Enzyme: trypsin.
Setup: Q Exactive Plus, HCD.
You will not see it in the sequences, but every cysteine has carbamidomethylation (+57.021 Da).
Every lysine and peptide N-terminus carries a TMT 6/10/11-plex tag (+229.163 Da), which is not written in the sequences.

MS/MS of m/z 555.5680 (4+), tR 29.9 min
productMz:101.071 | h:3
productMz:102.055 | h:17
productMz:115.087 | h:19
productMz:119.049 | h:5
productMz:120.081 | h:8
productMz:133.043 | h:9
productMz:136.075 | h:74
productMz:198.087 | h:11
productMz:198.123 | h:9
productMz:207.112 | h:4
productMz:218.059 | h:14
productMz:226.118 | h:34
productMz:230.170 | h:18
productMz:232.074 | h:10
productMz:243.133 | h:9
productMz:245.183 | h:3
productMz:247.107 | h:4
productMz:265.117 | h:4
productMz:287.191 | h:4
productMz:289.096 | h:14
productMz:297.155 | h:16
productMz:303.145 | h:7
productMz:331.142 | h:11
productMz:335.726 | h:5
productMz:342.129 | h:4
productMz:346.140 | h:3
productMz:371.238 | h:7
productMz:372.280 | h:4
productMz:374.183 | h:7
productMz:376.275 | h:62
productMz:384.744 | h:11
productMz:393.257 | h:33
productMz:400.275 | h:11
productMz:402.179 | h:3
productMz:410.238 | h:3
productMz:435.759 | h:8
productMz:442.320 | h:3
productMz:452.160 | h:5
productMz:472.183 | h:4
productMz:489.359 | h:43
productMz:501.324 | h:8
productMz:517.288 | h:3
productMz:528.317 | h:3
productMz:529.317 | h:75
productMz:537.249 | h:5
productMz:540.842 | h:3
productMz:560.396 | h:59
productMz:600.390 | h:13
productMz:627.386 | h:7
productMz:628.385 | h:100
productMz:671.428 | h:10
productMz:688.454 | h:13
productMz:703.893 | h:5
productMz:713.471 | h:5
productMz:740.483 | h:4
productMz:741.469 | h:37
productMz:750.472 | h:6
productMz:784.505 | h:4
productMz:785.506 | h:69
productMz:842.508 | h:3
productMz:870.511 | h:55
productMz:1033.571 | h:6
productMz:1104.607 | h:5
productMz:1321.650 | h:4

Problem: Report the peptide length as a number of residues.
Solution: It contains 16 residues.

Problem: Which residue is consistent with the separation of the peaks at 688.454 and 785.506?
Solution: With a residue mass of 97.053, proline (P) matches the gap of 97.052.

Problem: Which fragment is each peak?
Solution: y1+ at 376.28 | y2+ at 489.36 | y2++ at 245.18 | y3+ at 560.40 | y4+ at 688.45 | y5+ at 785.51 | y5++ at 393.26 | b1+ at 287.19 | b2+ at 400.28 | b3+ at 529.32 | b4+ at 628.39 | b5+ at 741.47 | b6+ at 870.51 | b7+ at 1033.57 | b8+ at 1104.61 | y4-NH3+ at 671.43 | y5-NH3++ at 384.74 | a2+ at 372.28 | a3+ at 501.32 | a4+ at 600.39 | a5+ at 713.47 | int PQ-CO at 198.12 | int CG at 218.06 | int PQ at 226.12 | int AC at 232.07 | int LE at 243.13 | int ACG at 289.10 | int PQA at 297.16 | int CGI at 331.14 | int ACGI at 402.18 | int IPQA at 410.24 | int YACG at 452.16 | Imm-Q at 101.07 | Imm-E at 102.06 | Imm-C(cam) at 133.04 | Imm-Y at 136.08 | whole tag at 230.17

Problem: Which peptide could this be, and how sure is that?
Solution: GLEVIEYACGIPQALK (99%)